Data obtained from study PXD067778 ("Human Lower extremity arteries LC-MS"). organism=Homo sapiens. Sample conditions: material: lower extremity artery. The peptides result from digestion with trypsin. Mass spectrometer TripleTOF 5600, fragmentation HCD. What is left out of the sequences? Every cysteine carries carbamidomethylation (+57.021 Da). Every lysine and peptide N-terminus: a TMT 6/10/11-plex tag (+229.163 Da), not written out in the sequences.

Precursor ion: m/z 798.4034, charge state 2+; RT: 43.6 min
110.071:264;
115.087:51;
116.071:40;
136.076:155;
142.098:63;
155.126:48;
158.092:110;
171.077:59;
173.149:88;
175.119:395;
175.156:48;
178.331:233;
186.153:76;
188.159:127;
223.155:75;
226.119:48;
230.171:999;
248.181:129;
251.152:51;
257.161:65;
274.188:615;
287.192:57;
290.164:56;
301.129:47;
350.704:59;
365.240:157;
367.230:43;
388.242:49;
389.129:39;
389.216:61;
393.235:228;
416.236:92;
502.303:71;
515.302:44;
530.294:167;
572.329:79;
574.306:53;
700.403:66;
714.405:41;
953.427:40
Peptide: YHLGAYTGDDVR, 0.99
Error: -1.3 ppm
Share of listed intensity explained: 69%
Cleavages seen: 7 of 11
Measured neutral mass: 1594.792 Da
Identified fragments:
- cleaved tag, 230.171
- y2, 274.188
- y1, 175.119
- immonium H, 110.071
- b1, 393.235
- b2, 530.294
- a1, 365.240
- immonium Y, 136.076
- y1-NH3, 158.092
- internal HL-CO, 223.155
- a2, 502.303
- b4, 700.403
- y2-NH3, 257.161
- y3, 389.216
- internal HL, 251.152
- y9, 953.427
- internal TGDD, 389.129